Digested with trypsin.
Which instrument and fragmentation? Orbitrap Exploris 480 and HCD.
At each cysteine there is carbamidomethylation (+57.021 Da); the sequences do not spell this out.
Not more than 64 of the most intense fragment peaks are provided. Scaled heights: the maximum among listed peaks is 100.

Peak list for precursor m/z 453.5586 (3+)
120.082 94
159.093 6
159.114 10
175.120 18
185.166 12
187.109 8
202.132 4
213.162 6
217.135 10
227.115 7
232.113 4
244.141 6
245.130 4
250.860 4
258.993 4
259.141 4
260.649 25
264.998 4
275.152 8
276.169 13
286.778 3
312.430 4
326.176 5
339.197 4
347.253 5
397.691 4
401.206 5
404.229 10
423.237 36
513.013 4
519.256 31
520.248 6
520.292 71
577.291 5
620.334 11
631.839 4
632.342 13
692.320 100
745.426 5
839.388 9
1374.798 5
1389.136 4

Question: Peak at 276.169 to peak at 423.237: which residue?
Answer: It works out to 147.068, which fits phenylalanine (F) (residue mass 147.068).

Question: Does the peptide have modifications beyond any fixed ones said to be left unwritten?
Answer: No.

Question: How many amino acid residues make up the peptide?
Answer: Number of residues: 10.

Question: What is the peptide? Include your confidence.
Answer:
1) SRWFDFPFTR	confident, 99%

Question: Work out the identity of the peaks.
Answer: 120.082 [immonium F] | 159.093 [immonium W] | 175.120 [y1] | 217.135 [int(FP-CO)] | 227.115 [b2-NH3] | 244.141 [b2] | 245.130 [int(FP)] | 259.141 [y2-NH3] | 260.649 [y4++] | 276.169 [y2] | 423.237 [y3] | 520.292 [y4] | 577.291 [b4] | 692.320 [b5] | 839.388 [b6]

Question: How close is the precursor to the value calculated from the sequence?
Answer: Calculated m/z 453.5595 implies an error of -2.0 ppm.

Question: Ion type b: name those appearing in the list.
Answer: b2, b4, b5 and b6.